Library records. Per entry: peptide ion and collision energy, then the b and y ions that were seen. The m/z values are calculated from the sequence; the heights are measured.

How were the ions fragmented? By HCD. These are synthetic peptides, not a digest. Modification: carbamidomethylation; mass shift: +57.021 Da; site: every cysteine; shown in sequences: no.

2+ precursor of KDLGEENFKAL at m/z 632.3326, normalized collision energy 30
132.102 58 (y1)
203.139 39 (y2)
244.129 26 (b2)
331.234 32 (y3)
357.213 19 (b3)
414.235 6 (b4)
478.302 10 (y4)
531.267 13 (b9^2)
543.277 19 (b5)
566.785 100 (b10^2)
592.345 6 (y5)
672.320 13 (b6)
721.388 13 (y6)
786.363 29 (b7)
850.430 6 (y7)
907.452 16 (y8)
933.431 74 (b8)
1020.536 16 (y9)
1061.526 19 (b9)
1135.563 19 (y10)

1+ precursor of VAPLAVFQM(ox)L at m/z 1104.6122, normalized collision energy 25
279.137 15 (y2)
381.250 16 (b4)
407.196 17 (y3)
452.287 28 (b5)
551.355 43 (b6)
554.264 44 (y4)
653.333 16 (y5)
698.424 25 (b7)
724.370 15 (y6)
826.482 28 (b8)
934.507 100 (y8)
973.518 30 (b9)

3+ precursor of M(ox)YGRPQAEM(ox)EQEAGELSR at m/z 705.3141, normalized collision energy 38
175.119 28 (y1)
262.151 16 (y2)
311.106 7 (b2)
375.174 6 (b6^2)
375.235 35 (y3)
410.692 5 (b7^2)
475.213 13 (b8^2)
504.278 11 (y4)
524.229 18 (b4)
548.731 6 (b9^2)
561.299 69 (y5)
632.336 100 (y6)
749.340 11 (b6)
761.379 71 (y7)
820.377 12 (b7)
889.437 30 (y8)
902.418 7 (y16^2)
949.420 27 (b8)
1018.480 24 (y9)
1096.455 5 (b9)
1225.498 3 (b10)
1365.595 2 (y12)

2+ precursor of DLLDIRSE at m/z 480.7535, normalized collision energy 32
148.060 13 (y1)
229.118 46 (b2)
235.092 3 (y2)
391.194 6 (y3)
504.278 100 (y4)
619.305 82 (y5)
732.389 96 (y6)
813.446 10 (b7)

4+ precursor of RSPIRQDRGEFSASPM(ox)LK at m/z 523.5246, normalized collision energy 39
147.113 40 (y1)
204.131 3 (b5^3)
244.140 3 (b2)
260.197 19 (y2)
305.693 3 (b5^2)
337.193 2 (b8^3)
399.215 7 (b10^3)
407.232 1 (y3)
427.236 8 (b7^2)
448.237 2 (b11^3)
454.277 2 (b4)
477.248 15 (b12^3)
500.927 29 (b13^3)
504.285 5 (y4)
505.286 2 (b8^2)
529.938 100 (b14^3)
562.289 20 (b15^3)
584.302 2 (y15^3)
591.317 4 (y5)
611.300 6 (b16^3)
662.354 2 (y6)
715.368 2 (b12^2)
749.386 2 (y7)
750.887 6 (b13^2)
794.403 3 (b14^2)
853.464 2 (b7)
875.949 3 (y15^2)

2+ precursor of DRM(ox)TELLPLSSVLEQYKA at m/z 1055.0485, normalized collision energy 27
218.150 30 (y2)
272.135 5 (b2)
381.213 18 (y3)
509.272 20 (y4)
543.287 9 (b9^2)
638.314 18 (y5)
649.261 7 (b5)
736.395 7 (b13^2)
751.398 12 (y6)
762.345 21 (b6)
800.916 11 (b14^2)
864.945 14 (b15^2)
875.429 100 (b7)
937.499 11 (y8)
946.477 23 (b16^2)
997.535 61 (y17^2)
1010.525 25 (b17^2)
1024.531 11 (y9)
1085.566 9 (b9)
1172.598 9 (b10)
1234.668 38 (y11)
1471.782 9 (b13)

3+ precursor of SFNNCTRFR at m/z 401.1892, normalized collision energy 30
175.119 14 (y1)
235.108 4 (b2)
322.187 6 (y2)
370.187 4 (y5^2)
427.208 18 (y6^2)
484.230 100 (y7^2)
557.764 13 (y8^2)

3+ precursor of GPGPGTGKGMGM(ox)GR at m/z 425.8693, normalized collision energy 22
155.081 18 (b2)
212.103 11 (b3)
309.156 1 (b4)
366.177 1 (b5)
405.191 7 (y8^2)
436.197 4 (y4)
449.216 1 (b11^2)
455.715 5 (y9^2)
484.226 16 (y10^2)
524.246 2 (b7)
532.752 39 (y11^2)
561.263 100 (y12^2)
624.259 4 (y6)

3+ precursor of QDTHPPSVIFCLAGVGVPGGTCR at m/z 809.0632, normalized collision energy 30
175.119 8 (y1)
244.093 2 (b2)
324.150 12 (y6^2)
436.197 2 (y3)
488.248 6 (b9^2)
493.219 3 (y4)
550.240 3 (y5)
561.783 6 (b10^2)
641.798 13 (b11^2)
647.293 100 (y6)
698.340 6 (b12^2)
746.361 9 (y7)
762.369 8 (b14^2)
803.383 71 (y8)
862.405 11 (b8)
902.451 9 (y9)
959.473 37 (y10)
975.489 14 (b9)
1030.510 22 (y11)
1122.558 11 (b10)
1143.594 6 (y12)

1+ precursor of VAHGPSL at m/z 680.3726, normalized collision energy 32
219.134 5 (y2)
308.172 92 (b3)
316.187 20 (y3)
365.193 51 (b4)
373.208 28 (y4)
462.246 3 (b5)
510.267 100 (y5)
549.278 10 (b6)
581.304 15 (y6)